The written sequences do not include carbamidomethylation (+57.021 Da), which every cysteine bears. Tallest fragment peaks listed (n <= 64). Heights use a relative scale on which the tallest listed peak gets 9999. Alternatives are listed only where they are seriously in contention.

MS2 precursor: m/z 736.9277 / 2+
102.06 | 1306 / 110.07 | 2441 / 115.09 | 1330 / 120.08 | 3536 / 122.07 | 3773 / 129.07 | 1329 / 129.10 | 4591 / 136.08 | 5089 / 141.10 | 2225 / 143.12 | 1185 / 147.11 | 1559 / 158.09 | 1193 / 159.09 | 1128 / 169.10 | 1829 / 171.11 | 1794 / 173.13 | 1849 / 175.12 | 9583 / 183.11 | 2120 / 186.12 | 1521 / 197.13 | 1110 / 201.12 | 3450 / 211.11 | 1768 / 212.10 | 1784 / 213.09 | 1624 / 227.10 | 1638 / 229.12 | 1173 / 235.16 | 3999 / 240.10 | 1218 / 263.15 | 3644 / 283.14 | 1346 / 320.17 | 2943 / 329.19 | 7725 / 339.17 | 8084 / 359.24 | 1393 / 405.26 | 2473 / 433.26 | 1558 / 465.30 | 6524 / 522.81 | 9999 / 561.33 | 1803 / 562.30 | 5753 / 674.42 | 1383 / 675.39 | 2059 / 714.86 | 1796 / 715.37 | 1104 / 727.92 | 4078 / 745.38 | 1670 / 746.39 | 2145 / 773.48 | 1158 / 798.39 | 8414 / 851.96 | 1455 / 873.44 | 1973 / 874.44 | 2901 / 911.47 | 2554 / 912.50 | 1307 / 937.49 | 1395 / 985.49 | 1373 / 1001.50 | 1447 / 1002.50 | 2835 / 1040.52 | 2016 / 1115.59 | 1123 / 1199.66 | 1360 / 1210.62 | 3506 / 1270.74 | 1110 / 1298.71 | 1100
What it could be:
1) LSLDDRVLSSLVR (99%)
Modifications: none
Backbone bonds with an ion: 8 of 12
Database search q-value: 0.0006
Source protein: Ribonuclease P/MRP protein subunit POP5 (POP5, Q969H6)
Organism: Homo sapiens
Assignments: {"175.12": "y(1)+", "561.33": "y(5)+", "674.42": "y(6)+", "773.48": "y(7)+", "465.30": "y(8)++", "522.81": "y(9)++", "201.12": "b(2)+", "1199.66": "b(11)+", "158.09": "y(1)-NH3+", "183.11": "b(2)-H2O+", "173.13": "a(2)+", "727.92": "p-H2O++"}

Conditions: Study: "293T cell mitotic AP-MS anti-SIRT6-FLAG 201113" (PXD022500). The origin of the sample is Homo sapiens. Sample conditions: strain: HEK293T; material: cells; treatment: paclitaxel (mitotic arrest); time: mitosis; medium: DMEM with 10% fetal bovine serum; extract: anti-FLAG immunoprecipitation, in-gel digest. Protein cleavage by trypsin. The fragmentation method was HCD, and the measurements were made on Q Exactive HF.